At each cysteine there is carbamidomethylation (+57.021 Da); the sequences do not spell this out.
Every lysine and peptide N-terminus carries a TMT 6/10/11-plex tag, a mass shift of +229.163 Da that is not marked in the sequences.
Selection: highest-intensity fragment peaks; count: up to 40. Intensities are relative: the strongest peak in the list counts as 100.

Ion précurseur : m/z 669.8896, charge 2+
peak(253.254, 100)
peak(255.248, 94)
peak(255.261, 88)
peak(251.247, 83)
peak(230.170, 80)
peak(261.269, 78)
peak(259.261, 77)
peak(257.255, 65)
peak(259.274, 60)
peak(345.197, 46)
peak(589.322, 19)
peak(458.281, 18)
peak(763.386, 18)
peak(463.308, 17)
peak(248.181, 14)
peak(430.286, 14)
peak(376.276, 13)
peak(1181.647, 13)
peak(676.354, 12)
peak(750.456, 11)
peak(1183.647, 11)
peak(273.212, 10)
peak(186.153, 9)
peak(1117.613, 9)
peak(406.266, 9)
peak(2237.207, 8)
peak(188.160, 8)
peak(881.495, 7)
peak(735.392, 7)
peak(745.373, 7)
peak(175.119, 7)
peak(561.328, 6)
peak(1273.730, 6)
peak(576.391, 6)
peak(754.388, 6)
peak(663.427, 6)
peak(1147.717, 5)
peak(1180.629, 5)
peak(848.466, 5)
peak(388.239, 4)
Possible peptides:
  DLMSSISK 99%
Mods: only the fixed ones
Elemental formula: C52[13C]8H105N11[15N]2O18S
Mass error: +1.2 ppm
Cleavages seen: 7 of 7
Residues the ladder does not order: none
Ion assignments: 376.28 = y1+; 463.31 = y2+; 576.39 = y3+; 663.43 = y4+; 750.46 = y5+; 881.50 = y6+; 345.20 = b1+; 458.28 = b2+; 589.32 = b3+; 676.35 = b4+; 763.39 = b5+; 745.37 = b5-H2O+; 430.29 = a2+; 561.33 = a3+; 735.39 = a5+; 230.17 = cleaved tag

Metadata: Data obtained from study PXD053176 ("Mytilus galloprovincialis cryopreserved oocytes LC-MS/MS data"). Organism of origin: Mytilus galloprovincialis. Experimental condition: material: oocytes; multiplexed conditions: seawater control, DMSO 1.5 M, ethylene glycol 1.5 M, each cryoprotectant with flash freezing or monitored slow freezing; fraction: 6. Peptides were produced with trypsin as the protease. Mass spectrometer: LTQ Orbitrap Elite.